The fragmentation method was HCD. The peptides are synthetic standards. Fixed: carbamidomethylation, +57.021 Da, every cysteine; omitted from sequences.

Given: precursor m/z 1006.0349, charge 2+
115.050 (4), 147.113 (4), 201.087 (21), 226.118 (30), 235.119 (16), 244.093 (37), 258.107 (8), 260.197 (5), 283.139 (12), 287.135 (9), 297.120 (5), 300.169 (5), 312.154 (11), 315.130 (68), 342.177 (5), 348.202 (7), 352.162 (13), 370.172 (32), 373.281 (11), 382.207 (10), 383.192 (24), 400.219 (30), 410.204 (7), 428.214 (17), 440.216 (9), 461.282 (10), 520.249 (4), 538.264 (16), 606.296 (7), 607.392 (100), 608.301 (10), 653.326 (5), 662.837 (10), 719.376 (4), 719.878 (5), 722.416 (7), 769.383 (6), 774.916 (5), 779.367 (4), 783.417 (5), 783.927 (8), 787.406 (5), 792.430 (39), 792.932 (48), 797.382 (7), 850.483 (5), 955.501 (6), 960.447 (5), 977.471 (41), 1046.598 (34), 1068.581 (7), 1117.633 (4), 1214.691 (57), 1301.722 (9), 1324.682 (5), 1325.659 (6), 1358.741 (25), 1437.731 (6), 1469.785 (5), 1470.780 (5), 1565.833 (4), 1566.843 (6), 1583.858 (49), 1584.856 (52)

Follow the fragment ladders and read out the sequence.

With m/z 1006.0349 and charge 2+, the precursor has a neutral mass of 2010.055 Da.

y ladder (C-terminus first), start = water + proton (19.018):
y1 147.113: +128.095 = K
y2 260.197: +113.084 = L/I
y3 373.281: +113.084 = L/I
y5 607.392: +234.111 = perhaps A + Y, or F + S, or H + P (order unknown)
y6 722.416: +115.024 = D
y7 850.483: +128.067 = Q
y9 1046.598: +196.115 = perhaps P + V (order unknown)
y10 1117.633: +71.035 = A
y11 1214.691: +97.058 = P
y12 1301.722: +87.031 = S
y13 1358.741: +57.019 = G
y15 1583.858: +225.117 = perhaps P + Q (order unknown)
MH+ exceeds the last y ion by 427.20, corresponding to a gap of unknown composition

b ladder, read from the N-terminal end, beginning with a proton (1.007):
b ion 115.050: +114.043 = tentatively N, or G + G
b ion 244.093: +129.043 = E
b ion 315.130: +71.037 = A
b ion 428.214: +113.084 = L/I
b ion 653.326: +225.112 = perhaps P + Q (order unknown)
b ion 797.382: +144.056 = perhaps G + S (order unknown)

These singly charged ions give only part of the sequence: [114.043]EAL[225.112]GSPA[196.115]QD[234.111]LLK. Mass does not tell L from I, so L stands for either.

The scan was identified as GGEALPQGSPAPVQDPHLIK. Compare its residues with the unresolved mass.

GG accounts for the 114.043 gap (calc. 114.043).
PQ accounts for the 225.112 gap (calc. 225.111).
PV accounts for the 196.115 gap (calc. 196.121).
PH accounts for the 234.111 gap (calc. 234.112).
Its calculated mass is 2010.053 Da, and the precursor gives 2010.055.

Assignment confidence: secure, 99%
Fragment assignments: 115.050 -> b2, 147.113 -> y1, 201.087 -> int. EA, 226.118 -> int. PQ, 235.119 -> int. PH, 244.093 -> b3, 258.107 -> int. GEA, 260.197 -> y2, 283.139 -> int. PQG, 287.135 -> a4, 297.120 -> b4-H2O, 315.130 -> b4, 348.202 -> int. PHL, 370.172 -> int. PQGS, 373.281 -> y3, 400.219 -> a5, 410.204 -> b5-H2O, 428.214 -> b5, 440.216 -> int. PVQD, 538.264 -> int. PQGSPA, 607.392 -> y5, 608.301 -> int. PAPVQD, 653.326 -> b7, 722.416 -> y6, 769.383 -> a9, 779.367 -> b9-H2O, 792.430 -> y15²⁺, 792.932 -> y15²⁺ iso1, 797.382 -> b9, 850.483 -> y7, 1046.598 -> y9, 1117.633 -> y10, 1214.691 -> y11, 1301.722 -> y12, 1358.741 -> y13, 1469.785 -> y14-NH3, 1470.780 -> y14-NH3 iso1, 1565.833 -> y15-H2O, 1566.843 -> y15-H2O iso1, 1583.858 -> y15, 1584.856 -> y15 iso1